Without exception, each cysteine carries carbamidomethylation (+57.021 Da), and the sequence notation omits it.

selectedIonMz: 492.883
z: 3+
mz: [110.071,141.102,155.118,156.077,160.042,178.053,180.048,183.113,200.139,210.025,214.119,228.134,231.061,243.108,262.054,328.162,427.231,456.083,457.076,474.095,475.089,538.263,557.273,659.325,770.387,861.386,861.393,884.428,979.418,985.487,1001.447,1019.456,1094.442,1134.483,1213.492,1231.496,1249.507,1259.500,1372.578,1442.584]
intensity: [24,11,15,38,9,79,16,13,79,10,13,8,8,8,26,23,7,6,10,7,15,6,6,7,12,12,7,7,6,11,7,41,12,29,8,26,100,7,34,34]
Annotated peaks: y(1) 156.077, y(2) 243.108, y(5) 659.325, y(7) 861.386, y(9) 1019.456, y(10) 1134.483, y(11) 1249.507, b(2) 228.134, y(9)-H2O 1001.447, y(11)-H2O 1231.496, a(2) 200.139, internal DD 231.061, immonium H 110.071
Rank 1: NIDDGTSDRPYSH
Assignment confidence: 99%
Not ruled out: none
Modified residues: none | Calculated mass: 1475.6277 Da | Backbone bonds with an ion: 7 of 12 | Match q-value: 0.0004 | Neutral mass: 1475.627 Da | Termini: one end was not made by the enzyme

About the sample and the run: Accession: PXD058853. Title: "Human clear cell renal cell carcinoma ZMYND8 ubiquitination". Origin (species): Homo sapiens. Proteins were digested with trypsin. Recorded on LTQ Orbitrap Elite. Processing: isotope clusters collapsed and converted to charge 1; other peaks left as measured.